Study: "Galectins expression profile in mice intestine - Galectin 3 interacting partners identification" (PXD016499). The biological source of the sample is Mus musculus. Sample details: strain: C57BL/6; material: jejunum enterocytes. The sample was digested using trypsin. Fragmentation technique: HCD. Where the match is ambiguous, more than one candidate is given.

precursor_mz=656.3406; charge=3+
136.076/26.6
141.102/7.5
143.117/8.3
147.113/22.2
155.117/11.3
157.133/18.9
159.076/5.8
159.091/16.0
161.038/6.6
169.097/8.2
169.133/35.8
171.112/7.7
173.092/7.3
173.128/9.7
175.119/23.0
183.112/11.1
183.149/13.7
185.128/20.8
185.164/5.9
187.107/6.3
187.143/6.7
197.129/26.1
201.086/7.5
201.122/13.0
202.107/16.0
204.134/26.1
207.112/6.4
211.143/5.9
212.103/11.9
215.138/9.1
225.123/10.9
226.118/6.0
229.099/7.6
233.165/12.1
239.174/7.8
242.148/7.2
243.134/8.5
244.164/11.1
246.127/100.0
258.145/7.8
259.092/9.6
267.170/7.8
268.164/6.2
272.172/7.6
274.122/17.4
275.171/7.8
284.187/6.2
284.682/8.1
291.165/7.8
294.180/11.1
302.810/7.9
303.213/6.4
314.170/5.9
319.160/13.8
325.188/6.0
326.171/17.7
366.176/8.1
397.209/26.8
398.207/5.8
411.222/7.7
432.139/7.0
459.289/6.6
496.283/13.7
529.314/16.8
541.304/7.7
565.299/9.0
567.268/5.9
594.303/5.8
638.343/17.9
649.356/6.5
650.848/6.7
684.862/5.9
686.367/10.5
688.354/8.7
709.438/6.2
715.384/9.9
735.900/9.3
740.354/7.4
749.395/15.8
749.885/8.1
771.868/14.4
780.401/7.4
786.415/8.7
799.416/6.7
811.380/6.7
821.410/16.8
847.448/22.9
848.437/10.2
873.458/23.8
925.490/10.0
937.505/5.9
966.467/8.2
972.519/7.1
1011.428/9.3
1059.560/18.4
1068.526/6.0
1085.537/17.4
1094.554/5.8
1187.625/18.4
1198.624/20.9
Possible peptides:
- C(cam)LPVEAVLC(cam)SEHLALQK [0.99]
Formula: C85H143N23O26S2; Cleavages seen: 10 of 16; Protein match: RIKEN cDNA 2700097O09 gene (2700097O09Rik, Q6PGK3); Protein positions: 57-73; Taxon: Mus musculus; Precursor neutral mass: 1966.000 Da; Residues whose order the peaks leave open: C1-L2, P3-V4, C9-E11, H12-L13, A14-L15
Identified fragments: 147.11 [y1 +K] | 275.17 [y2 +Q] | 459.29 [y4 +AL] | 709.44 [y6 +HL] | 1085.54 [y9 +C(cam)SE] | 1198.62 [y10 +L] | 649.36 [y11^2 +V] | 684.86 [y12^2 +A] | 749.40 [y13^2 +E] | 847.45 [y15^2 +PV] | 565.30 [y15^3] | 274.12 [b2 +C(cam)L] | 258.15 [y2-NH3] | 411.22 [y7-NH3^2] | 1068.53 [y9-NH3] | 246.13 [a2] | 326.17 [internal-PVE] | 397.21 [internal-PVEA]